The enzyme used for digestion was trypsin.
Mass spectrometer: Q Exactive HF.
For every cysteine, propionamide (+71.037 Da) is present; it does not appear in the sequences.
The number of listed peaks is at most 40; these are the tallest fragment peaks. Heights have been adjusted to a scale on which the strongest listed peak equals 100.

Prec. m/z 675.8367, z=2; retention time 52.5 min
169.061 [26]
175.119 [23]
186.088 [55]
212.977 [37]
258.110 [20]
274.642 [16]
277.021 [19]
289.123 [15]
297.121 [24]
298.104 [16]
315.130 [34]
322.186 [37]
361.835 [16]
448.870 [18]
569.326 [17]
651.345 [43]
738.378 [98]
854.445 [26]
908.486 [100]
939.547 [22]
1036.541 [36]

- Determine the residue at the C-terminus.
  Arginine, i.e. R.

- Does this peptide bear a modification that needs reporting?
  No, there is none to report.

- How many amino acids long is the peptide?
  It contains 12 residues.

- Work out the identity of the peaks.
  175.12: y1; 322.19: y2; 651.35: y5; 738.38: y6; 908.49: y8; 1036.54: y9; 186.09: b2; 315.13: b3; 169.06: b2-NH3; 297.12: b3-H2O; 298.10: b3-NH3; 258.11: EQ internal

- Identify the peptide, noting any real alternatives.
  ANEQGLSSLEFR
Reliability: 99%

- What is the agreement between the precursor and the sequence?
  The theoretical m/z is 675.8360, which gives an error of +1.0 ppm.

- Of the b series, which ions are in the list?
  b2 and b3.